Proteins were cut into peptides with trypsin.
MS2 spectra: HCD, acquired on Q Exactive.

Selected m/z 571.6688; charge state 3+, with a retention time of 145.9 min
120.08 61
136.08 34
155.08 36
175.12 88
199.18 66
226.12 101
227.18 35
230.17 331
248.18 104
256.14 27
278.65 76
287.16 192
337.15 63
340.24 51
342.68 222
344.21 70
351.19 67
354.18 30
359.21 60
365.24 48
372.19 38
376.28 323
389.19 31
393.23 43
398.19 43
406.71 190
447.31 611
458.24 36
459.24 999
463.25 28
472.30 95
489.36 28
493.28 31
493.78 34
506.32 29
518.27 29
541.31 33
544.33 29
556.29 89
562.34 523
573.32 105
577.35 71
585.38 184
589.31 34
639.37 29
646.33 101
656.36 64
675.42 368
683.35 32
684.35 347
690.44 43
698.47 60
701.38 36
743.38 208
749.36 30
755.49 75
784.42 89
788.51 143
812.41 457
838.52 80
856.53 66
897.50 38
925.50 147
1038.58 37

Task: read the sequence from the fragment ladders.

Precursor m/z 571.6688 at 3+ works out to 1711.985 Da neutral mass.

Take water plus a proton (19.018) as the start and read the y series from the C-terminus:
y1 376.28: +357.26 = K(+229.16)
y2 447.31: +71.03 = A
y3 562.34: +115.03 = D
y4 675.42: +113.08 = L/I
y5 788.51: +113.09 = L/I
What remains between the final y ion and the whole peptide (MH+)? 924.48 = an unresolved gap

b ladder, read from the N-terminal end, beginning with a proton (1.007):
b1 344.21: +343.20 = N with the terminal +229.16
b2 459.24: +115.03 = D
b3 556.29: +97.05 = P
b4 684.35: +128.06 = Q
b5 812.41: +128.06 = Q
b6 925.50: +113.09 = L/I
b7 1038.58: +113.08 = L/I

Result: [+229.1629]-NDPQQLLLDAK[+229.1629], 1711.987 Da (calculated). The ladders do not distinguish L from I.

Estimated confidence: 0.99
Peaks accounted for: {"376.28": "y1+", "447.31": "y2+", "562.34": "y3+", "675.42": "y4+", "788.51": "y5+", "344.21": "b1+", "459.24": "b2+", "556.29": "b3+", "684.35": "b4+", "812.41": "b5+", "925.50": "b6+", "1038.58": "b7+", "544.33": "y3-H2O+", "656.36": "a4+", "784.42": "a5+", "897.50": "a6+", "199.18": "int LL-CO", "226.12": "int PQ", "227.18": "int LL", "354.18": "int PQQ", "230.17": "intact tag"}